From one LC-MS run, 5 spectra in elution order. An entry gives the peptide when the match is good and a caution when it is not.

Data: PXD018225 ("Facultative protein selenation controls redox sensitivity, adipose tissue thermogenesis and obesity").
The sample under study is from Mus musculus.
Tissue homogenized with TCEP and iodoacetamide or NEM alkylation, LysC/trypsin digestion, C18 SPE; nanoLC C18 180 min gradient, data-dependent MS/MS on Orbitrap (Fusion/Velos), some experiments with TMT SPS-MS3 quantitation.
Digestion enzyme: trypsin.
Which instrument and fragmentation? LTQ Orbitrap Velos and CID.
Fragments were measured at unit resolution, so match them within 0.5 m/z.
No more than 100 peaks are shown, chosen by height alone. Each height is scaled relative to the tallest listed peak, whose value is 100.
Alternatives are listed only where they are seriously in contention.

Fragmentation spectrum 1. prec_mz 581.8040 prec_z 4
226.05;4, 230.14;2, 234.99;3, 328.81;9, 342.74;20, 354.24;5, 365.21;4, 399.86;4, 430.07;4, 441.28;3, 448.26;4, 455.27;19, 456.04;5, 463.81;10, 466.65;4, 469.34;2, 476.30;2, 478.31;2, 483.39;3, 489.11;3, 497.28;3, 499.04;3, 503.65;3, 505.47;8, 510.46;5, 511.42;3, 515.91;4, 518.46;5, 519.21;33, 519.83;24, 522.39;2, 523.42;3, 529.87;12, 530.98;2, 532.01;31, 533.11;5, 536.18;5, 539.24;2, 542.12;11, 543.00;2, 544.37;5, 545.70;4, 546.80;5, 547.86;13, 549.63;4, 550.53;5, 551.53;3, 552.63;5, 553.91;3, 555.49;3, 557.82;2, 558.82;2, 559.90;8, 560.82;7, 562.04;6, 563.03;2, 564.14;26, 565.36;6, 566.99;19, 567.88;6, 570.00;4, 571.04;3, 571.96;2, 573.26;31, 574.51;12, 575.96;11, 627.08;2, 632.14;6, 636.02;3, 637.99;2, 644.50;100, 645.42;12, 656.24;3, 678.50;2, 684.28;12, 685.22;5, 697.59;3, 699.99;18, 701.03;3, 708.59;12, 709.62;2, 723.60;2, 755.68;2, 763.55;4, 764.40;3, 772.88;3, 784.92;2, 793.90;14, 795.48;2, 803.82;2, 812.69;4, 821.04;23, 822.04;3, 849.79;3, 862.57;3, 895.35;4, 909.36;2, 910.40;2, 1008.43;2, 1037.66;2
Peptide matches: {"(+229.16)-HN(-17.03)GYPQQPQPSPAQRPGPR": "moderate, 65%", "other": "very low, 35%"}
Identified fragments: 328.81 y3, 532.01 y10(2+), 644.50 y12(2+), 708.59 y13(2+), 821.04 y15(2+), 463.81 b2, 684.28 b4, 342.74 b4(2+), 455.27 b6(2+), 519.21 b7(2+), 564.14 y5-H2O, 685.22 b4 isotope

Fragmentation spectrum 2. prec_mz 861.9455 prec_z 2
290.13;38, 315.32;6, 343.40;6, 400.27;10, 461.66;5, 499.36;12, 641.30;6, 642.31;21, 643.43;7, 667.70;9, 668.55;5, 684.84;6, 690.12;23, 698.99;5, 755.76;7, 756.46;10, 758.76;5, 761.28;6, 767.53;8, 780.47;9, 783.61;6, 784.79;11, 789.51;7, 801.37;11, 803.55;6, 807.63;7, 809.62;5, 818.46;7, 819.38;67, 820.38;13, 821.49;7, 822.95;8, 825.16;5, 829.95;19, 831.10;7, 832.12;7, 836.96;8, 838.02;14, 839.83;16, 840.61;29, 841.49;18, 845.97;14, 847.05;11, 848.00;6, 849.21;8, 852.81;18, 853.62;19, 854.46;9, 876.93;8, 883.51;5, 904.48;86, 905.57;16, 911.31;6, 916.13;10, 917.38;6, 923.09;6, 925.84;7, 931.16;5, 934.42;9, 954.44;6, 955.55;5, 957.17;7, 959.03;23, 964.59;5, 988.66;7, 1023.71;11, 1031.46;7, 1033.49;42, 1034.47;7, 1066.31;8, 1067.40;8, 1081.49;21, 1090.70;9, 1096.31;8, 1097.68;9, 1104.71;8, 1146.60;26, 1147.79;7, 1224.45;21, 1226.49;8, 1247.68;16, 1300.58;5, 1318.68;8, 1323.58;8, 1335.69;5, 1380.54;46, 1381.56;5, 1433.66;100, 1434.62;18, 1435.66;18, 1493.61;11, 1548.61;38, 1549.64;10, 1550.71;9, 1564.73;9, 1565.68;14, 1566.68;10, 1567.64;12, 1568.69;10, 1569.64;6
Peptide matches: {"(+229.16)-LGVE(+14.02)FDEITADDR": "high, 90%"}
Monoisotopic mass: 1721.8675 Da | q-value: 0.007
Identified fragments: 290.13 y2, 819.38 y7, 934.42 y8, 1081.49 y9, 1224.45 y10, 1323.58 y11, 1380.54 y12, 400.27 b2, 499.36 b3, 642.31 b4, 789.51 b5, 904.48 b6, 1033.49 b7, 1146.60 b8, 1247.68 b9, 1318.68 b10, 1433.66 b11, 1548.61 b12, 801.37 y7-H2O, 1300.58 b10-H2O, 315.32 a1, 852.81 precursor-H2O(2+), 643.43 b4 isotope, 820.38 y7 isotope, 905.57 b6 isotope, 1034.47 b7 isotope, 1147.79 b8 isotope, 1381.56 y12 isotope, 1434.62 b11 isotope, 1549.64 b12 isotope

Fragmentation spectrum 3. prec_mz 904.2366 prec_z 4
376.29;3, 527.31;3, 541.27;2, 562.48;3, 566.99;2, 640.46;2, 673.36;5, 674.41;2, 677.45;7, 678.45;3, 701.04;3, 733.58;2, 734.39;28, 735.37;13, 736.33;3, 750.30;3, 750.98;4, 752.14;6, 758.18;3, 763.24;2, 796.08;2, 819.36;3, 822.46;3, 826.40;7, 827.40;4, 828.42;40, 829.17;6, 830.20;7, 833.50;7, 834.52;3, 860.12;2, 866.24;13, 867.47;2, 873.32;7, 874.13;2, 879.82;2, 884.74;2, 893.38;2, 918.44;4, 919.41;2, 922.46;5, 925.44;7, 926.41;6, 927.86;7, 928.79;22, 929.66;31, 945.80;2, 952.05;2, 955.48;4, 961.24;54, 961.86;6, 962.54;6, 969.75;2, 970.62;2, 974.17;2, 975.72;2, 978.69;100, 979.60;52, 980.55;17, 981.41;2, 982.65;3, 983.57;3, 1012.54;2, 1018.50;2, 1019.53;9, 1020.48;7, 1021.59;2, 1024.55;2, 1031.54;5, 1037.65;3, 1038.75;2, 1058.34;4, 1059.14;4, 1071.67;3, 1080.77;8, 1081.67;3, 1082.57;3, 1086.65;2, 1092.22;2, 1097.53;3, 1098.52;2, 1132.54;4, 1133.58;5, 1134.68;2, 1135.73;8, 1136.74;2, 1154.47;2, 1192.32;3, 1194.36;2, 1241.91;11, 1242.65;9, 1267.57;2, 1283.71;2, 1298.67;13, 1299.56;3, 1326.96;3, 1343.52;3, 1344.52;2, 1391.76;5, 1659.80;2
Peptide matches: not identified

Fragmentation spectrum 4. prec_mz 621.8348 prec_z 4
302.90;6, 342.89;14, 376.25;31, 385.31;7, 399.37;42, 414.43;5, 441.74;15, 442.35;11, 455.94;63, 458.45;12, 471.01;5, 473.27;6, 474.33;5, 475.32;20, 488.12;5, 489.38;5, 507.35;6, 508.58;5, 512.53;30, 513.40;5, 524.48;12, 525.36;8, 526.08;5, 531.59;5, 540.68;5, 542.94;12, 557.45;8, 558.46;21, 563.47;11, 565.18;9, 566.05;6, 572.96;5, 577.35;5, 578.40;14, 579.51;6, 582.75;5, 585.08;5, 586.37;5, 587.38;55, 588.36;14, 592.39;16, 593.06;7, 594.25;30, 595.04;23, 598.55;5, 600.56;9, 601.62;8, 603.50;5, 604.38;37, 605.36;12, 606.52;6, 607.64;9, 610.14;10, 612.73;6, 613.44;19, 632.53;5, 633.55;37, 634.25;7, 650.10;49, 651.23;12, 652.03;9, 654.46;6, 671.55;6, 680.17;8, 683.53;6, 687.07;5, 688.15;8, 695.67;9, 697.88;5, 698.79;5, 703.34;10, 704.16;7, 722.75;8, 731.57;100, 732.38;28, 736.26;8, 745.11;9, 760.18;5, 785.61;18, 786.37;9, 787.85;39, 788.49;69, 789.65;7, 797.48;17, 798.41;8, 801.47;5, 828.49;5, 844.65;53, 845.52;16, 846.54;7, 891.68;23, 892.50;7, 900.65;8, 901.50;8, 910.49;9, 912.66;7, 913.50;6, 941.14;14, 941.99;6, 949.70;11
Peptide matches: unknown

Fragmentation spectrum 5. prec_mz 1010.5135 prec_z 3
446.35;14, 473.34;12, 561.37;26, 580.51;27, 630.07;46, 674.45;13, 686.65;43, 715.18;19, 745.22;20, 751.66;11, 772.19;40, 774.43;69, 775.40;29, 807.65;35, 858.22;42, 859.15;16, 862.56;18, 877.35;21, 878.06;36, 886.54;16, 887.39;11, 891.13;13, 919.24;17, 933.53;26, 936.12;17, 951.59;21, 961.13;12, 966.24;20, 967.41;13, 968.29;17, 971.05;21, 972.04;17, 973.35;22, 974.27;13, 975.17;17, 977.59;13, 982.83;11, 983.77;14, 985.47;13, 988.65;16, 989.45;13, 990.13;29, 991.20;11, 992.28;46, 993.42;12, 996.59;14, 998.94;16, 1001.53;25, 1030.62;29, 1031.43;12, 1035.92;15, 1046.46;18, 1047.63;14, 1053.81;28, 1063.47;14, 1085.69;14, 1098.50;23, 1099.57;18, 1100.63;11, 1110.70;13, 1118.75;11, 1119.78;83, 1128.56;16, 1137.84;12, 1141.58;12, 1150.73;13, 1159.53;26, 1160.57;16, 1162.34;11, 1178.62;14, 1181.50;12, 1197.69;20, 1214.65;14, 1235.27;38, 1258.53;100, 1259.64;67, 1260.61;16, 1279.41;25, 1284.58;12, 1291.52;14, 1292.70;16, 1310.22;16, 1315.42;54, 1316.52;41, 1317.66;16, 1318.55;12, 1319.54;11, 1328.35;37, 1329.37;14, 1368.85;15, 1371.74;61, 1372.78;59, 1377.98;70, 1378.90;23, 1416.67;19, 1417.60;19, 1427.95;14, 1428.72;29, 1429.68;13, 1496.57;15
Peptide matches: {"(+229.16)-NTPEFDILVIGGGATGC(+125.05)GC(+125.05)ALDAVTR": "high, 90%"}
Monoisotopic mass: 3028.4837 Da | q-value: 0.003
Identified fragments: 446.35 y4, 561.37 y5, 674.45 y6, 745.22 y7, 973.35 y8, 1030.62 y9, 1258.53 y10, 1315.42 y11, 1416.67 y12, 936.12 y18(2+), 992.28 y19(2+), 933.53 b6, 1046.46 b7, 1159.53 b8, 1371.74 b10, 1428.72 b11, 772.19 b13(2+), 807.65 b14(2+), 858.22 b15(2+), 1178.62 b20(2+), 1235.27 b21(2+), 1292.70 b22(2+), 1328.35 b23(2+), 1377.98 b24(2+), 1141.58 b8-H2O, 630.07 y10(2+) or b9(2+), 886.54 y17(2+) or b16(2+), 974.27 y8 isotope, 1031.43 y9 isotope, 1047.63 b7 isotope, 1160.57 b8 isotope, 1259.64 y10 isotope, 1316.52 y11 isotope, 1372.78 b10 isotope, 1417.60 y12 isotope, 1429.68 b11 isotope